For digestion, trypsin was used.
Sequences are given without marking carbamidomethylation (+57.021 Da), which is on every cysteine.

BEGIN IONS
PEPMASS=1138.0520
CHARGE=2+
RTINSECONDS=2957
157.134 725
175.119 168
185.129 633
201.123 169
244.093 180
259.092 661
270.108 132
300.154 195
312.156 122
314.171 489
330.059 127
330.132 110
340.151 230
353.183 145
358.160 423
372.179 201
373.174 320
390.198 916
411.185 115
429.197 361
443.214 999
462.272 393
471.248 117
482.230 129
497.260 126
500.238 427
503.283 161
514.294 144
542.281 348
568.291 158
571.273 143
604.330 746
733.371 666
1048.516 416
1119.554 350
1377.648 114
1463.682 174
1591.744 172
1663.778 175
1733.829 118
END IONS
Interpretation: AIEEVAAGASEQASEVETINEK [very strong]
Mods: none
Calculated mass: 2274.0863 Da
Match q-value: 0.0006
Measured neutral mass: 2274.089 Da
Ions assigned: 157.13: a(2), 185.13: b(2), 244.09: int(NE), 259.09: int(EE), 300.15: int(EVA), 314.17: b(3), 340.15: int(EEV-H2O), 358.16: int(EEV), 372.18: int(IEE), 373.17: y(3)-NH3, 390.20: y(3), 429.20: int(EEVA), 443.21: b(4), 471.25: int(IEEV), 503.28: y(4), 542.28: b(5), 604.33: y(5), 733.37: y(6), 1048.52: y(9), 1119.55: y(10), 1463.68: y(13), 1591.74: y(15), 1733.83: y(17)